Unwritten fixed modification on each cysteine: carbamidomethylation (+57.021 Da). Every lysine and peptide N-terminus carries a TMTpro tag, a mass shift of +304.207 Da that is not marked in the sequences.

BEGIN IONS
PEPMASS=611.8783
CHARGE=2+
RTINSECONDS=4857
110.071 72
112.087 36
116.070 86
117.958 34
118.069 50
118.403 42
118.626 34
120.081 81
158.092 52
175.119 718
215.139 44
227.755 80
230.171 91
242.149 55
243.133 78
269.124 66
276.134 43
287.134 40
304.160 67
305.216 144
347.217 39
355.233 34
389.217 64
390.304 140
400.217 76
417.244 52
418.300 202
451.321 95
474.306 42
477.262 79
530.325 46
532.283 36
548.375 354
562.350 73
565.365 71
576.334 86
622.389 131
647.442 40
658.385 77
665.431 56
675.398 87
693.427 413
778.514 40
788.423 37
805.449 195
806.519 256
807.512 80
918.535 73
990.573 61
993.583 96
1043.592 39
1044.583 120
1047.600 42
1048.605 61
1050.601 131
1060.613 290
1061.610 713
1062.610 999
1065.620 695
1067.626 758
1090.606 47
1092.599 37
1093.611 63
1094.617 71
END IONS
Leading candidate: LFGALLER
Certainty: very strong
Other contenders: none in contention
Modifications: only the fixed ones; Formula: C51[13C]7H96N12[15N]2O14; Precursor error: +1.2 ppm; Share of listed intensity explained: 33%; Backbone bonds with an ion: 7 of 7; Protein match: Nucleolar complex protein 4 homolog (NOC4L, Q9BVI4); Position in protein: 56-63; Neutral mass: 1221.742 Da; Order taken from the database: none
Annotated peaks:
175.119  y1
693.427  b4
806.519  b5
418.300  b1
805.449  y7
390.304  a1
622.389  b3
120.081  immonium F
658.385  y6
400.217  y3-17
565.365  b2
304.160  y2
389.217  internal FGAL
665.431  a4
242.149  internal GAL
158.092  y1-17
417.244  y3
530.325  y4
276.134  internal FGA
778.514  a5
287.134  y2-17
788.423  y7-17
112.087  immonium R-17
355.233  internal GALL

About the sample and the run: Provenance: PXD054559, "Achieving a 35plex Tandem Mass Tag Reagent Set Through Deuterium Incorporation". The sample is from Homo sapiens. Experimental condition: material: cells. Protease: trypsin. Fragment ions were generated by HCD.